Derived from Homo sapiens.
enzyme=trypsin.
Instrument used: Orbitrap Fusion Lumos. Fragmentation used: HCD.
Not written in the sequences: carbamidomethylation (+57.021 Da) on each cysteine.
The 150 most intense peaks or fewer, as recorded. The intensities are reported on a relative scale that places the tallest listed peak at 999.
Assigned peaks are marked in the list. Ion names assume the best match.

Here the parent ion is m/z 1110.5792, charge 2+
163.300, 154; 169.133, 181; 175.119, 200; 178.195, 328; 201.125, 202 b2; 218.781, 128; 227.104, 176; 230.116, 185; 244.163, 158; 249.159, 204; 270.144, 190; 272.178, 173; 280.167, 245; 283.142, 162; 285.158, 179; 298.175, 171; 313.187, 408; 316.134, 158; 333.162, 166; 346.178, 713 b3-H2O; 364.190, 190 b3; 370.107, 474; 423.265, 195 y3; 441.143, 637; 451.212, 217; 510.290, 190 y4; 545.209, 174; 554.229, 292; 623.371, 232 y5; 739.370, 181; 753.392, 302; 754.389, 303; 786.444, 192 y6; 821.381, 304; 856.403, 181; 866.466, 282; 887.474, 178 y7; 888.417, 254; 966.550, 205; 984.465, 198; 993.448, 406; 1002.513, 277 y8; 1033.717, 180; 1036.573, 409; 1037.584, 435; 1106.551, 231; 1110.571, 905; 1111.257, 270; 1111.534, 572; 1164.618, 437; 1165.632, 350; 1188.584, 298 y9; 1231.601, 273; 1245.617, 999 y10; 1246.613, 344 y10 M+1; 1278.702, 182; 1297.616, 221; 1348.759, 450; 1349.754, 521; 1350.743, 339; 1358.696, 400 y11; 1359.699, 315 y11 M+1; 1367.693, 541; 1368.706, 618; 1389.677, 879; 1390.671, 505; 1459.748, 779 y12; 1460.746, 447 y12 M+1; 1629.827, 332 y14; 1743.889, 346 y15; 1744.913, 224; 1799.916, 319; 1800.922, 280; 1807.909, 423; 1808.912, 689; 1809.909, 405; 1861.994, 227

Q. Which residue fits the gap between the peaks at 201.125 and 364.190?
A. Delta = 163.065; match: tyrosine (Y) (residue mass 163.063).

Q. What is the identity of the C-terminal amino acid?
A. Lysine (K).

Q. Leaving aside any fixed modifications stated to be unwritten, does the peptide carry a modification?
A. No modifications to list.

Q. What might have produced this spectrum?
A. VTYINGLTLGWDTYLSYLK (prob. 0.99)

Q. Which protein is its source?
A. Mpv17-like protein 2 (MPV17L2, Q567V2), residues 168 to 186.

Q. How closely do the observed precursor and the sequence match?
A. The deviation from the calculated m/z of 1110.5830 is -3.4 ppm.